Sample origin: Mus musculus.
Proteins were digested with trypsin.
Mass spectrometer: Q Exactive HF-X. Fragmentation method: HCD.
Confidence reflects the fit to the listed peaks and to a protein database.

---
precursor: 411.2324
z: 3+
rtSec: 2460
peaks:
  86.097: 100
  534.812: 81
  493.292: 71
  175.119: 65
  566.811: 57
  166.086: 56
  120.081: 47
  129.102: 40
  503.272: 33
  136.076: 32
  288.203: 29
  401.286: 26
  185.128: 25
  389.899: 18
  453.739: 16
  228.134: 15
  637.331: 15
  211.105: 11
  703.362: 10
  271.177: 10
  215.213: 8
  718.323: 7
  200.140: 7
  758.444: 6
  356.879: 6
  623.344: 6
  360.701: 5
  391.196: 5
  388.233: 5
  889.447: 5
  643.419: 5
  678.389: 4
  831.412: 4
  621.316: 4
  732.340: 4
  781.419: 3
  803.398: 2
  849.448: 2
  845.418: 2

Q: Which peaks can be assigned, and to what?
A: 175.119 y1, 288.203 y2, 401.286 y3, 643.419 y5, 758.444 y6, 493.292 y8(2+), 566.811 y9(2+), 718.323 b6, 831.412 b7, 271.177 y2-NH3, 534.812 y9-CH4SO(2+), 389.899 prec-CH4SO(3+), 86.097 immonium L/I

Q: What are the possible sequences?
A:
* VM(ox)ARDELILR [0.99]

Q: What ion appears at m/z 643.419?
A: m/z 643.419 is identified as y5, representing the last 5 residues (ELILR), charge 1+.

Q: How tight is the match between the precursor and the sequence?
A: Calc. m/z 411.2324, error -0.1 ppm.